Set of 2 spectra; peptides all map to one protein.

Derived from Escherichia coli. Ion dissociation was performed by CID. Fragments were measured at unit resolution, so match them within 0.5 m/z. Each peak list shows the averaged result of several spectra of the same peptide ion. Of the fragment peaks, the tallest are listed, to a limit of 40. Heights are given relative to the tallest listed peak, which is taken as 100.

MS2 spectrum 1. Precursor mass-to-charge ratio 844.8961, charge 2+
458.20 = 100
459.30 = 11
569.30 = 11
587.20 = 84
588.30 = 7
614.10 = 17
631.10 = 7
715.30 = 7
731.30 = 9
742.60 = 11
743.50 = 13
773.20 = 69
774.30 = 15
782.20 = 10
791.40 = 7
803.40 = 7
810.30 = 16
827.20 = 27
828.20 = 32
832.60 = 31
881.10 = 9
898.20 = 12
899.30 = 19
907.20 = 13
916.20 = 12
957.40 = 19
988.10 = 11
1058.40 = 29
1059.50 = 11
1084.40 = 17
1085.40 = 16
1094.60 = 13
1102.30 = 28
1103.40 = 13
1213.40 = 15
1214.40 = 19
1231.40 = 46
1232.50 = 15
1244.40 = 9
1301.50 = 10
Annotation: 458.20 y4 | 587.20 y5 | 773.20 y6 | 957.40 y8 | 1058.40 y9 | 1244.40 y10 | 1301.50 y11 | 631.10 b6 | 916.20 b9 | 1102.30 b10 | 1231.40 b11 | 614.10 b6-NH3 | 715.30 b7-NH3 | 828.20 b8-NH3 | 898.20 b9-H2O | 899.30 b9-NH3 | 1084.40 b10-H2O | 1213.40 b11-H2O | 1214.40 b11-NH3 | 827.20 y7-NH3 or b8-H2O | 459.30 y4+i | 588.30 y5+i | 774.30 y6+i | 1059.50 y9+i | 1103.40 b10+i | 1232.50 b11+i
Suggested sequence: AANMGWTIAWEPADR
Match confidence: 99%

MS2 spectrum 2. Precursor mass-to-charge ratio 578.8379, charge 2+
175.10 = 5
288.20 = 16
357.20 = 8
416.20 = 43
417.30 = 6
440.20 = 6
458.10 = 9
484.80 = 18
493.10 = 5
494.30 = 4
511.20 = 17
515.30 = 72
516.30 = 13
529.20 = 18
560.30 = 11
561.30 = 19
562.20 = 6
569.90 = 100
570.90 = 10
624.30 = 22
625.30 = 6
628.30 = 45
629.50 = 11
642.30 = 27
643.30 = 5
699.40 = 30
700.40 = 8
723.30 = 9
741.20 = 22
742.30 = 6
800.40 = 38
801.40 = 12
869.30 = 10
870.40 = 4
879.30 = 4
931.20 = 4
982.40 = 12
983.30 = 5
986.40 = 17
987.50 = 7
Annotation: 175.10 y1 | 288.20 y2 | 416.20 y3 | 515.30 y4 | 628.30 y5 | 699.40 y6 | 800.40 y7 | 986.40 y9 | 357.20 b4 | 458.10 b5 | 529.20 b6 | 642.30 b7 | 741.20 b8 | 869.30 b9 | 982.40 b10 | 484.80 y9-H2O²⁺ | 440.20 b5-H2O | 511.20 b6-H2O | 624.30 b7-H2O | 723.30 b8-H2O | 569.90 parent-H2O²⁺ | 417.30 y3+i | 516.30 y4+i | 625.30 b7-H2O+i | 643.30 b7+i | 700.40 y6+i | 742.30 b8+i | 801.40 y7+i | 870.40 b9+i | 983.30 b10+i | 987.50 y9+i
Suggested sequence: GIGETAIVQIR
Match confidence: 99%

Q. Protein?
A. Aminomethyltransferase (gcvT, P27248).

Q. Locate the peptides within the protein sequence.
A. AANMGWTIAWEPADR (248-262), GIGETAIVQIR (333-343).

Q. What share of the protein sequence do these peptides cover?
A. 7%, that is 26 of 364 residues.